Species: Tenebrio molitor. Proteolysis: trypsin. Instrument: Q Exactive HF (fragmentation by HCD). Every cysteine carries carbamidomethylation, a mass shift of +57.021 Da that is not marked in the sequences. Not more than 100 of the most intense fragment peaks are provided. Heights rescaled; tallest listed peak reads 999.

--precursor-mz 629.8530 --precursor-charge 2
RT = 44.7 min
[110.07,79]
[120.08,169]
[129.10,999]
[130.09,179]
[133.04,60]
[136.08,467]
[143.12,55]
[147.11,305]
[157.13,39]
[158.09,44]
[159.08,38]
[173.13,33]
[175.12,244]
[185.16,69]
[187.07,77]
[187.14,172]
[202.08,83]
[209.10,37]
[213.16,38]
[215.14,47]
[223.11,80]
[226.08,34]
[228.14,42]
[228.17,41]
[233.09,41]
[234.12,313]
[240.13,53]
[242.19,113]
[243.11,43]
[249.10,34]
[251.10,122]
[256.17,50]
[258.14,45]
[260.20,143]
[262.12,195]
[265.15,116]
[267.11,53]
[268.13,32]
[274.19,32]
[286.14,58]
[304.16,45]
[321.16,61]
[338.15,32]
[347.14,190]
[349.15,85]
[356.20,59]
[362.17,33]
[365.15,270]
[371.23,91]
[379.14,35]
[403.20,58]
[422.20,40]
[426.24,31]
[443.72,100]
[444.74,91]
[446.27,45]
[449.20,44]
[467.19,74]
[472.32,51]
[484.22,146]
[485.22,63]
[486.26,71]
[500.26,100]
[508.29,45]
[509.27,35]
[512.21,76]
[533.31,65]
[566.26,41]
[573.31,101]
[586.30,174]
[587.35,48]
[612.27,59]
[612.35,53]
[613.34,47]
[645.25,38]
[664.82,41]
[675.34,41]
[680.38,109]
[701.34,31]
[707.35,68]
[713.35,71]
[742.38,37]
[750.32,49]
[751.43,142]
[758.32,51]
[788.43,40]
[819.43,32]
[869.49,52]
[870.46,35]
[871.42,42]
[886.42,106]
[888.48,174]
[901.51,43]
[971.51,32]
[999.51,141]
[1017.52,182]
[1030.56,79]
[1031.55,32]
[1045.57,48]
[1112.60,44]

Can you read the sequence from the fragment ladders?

Precursor m/z = 629.8530, charge = 2+, neutral mass = 1257.691 Da.

In the y series, reading runs from the C-terminus and begins at water plus a proton (19.018):
y1 147.11: +128.09 = K
y2 260.20: +113.09 = L/I
y4 533.31: +273.11 = tentatively C(+57.02) + L/I, or S + W, order unknown
y5 680.38: +147.07 = F
y7 888.48: +208.10 = tentatively A + H, order unknown
y8 1017.52: +129.04 = E
What remains between the final y ion and the whole peptide (MH+)? 241.18 = tentatively K + L/I, order unknown

b ions in order from the N-terminus, measured from a proton (1.007):
b2 242.19: +241.18 = tentatively K + L/I, order unknown
b3 371.23: +129.04 = E
b4 508.29: +137.06 = H
b 886.42: +378.13 = an unread stretch
b 999.51: +113.09 = L/I
b 1112.60: +113.09 = L/I
The whole peptide (MH+ - H2O) lies 128.09 above the last b ion, matching K

Joining the ladders at b 508.29 and y 680.38: 71.04 = A
Joining the ladders at b 886.42 and y 533.31: 160.02 = C(+57.02)

What the steps support is [gap 241.18]EHAFCLLK; they leave the rest open. Leu and Ile weigh the same, so both are written L.

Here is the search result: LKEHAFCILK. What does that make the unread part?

- LK: calculated 241.179, observed 241.18
The peptide's calculated mass is 1257.690 Da.

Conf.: confident
Assignments:
147.11  y1 +K
260.20  y2 +L
533.31  y4 +CI
680.38  y5 +F
888.48  y7 +HA
444.74  y7^2
1017.52  y8 +E
573.31  y9^2 +K
242.19  b2 +LK
371.23  b3 +E
508.29  b4 +H
886.42  b7 +AFC
443.72  b7^2
999.51  b8 +I
500.26  b8^2
1112.60  b9 +L
129.10  y1-H2O
130.09  y1-NH3
971.51  a8
338.15  internal EHA
379.14  internal AFC
485.22  internal EHAF
110.07  immonium H
120.08  immonium F
133.04  immonium C(cam)